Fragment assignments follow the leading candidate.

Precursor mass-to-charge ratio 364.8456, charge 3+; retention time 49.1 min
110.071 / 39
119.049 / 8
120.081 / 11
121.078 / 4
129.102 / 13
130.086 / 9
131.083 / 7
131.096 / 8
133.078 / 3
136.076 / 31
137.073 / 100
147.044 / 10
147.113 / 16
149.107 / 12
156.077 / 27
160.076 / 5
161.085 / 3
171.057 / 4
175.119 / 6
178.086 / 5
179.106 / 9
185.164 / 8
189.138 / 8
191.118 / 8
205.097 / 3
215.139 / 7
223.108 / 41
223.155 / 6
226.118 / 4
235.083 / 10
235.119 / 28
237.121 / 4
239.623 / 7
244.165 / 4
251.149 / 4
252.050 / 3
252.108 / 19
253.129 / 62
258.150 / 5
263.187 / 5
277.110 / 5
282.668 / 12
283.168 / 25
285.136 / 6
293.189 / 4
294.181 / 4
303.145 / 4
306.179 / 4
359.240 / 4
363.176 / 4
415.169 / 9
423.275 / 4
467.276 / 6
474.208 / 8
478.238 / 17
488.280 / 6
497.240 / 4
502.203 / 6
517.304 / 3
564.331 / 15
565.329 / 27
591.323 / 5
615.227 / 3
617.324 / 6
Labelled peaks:
156.077 y1 +H
253.129 y2 +P
478.238 y4 +PQ
239.623 y4 2+
591.323 y5 +I
502.203 b4
235.119 y2-H2O
363.176 y3-H2O
223.108 a2
474.208 a4
415.169 YNH internal
110.071 imm(H)
136.076 imm(Y)
Top candidate: SYNHIPQPH
Certainty: fairly confident
Formula: C49H69N15O14
Calculated monoisotopic mass: 1091.5148 Da
Mass error: +0.1 ppm
Explained intensity: 37%
Bonds covered: 4 of 8
Protein's organism: Physcomitrium patens
Precursor neutral mass: 1091.515 Da

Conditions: Sample: Physcomitrium patens. 15N metabolic labelling of protonema, mill homogenisation, SDS extraction, FASP tryptic digestion; nanoLC C18 50 cm gradient on Q Exactive Plus, positive mode, top-12 HCD data-dependent acquisition. The sample: material: protonema; treatment: high light; time: 1 h; mixed genotypes: wild type background (plastid roGFP2 sensor line) and gr1 knockout. Peptides were produced with trypsin as the protease. Fragmentation used: HCD.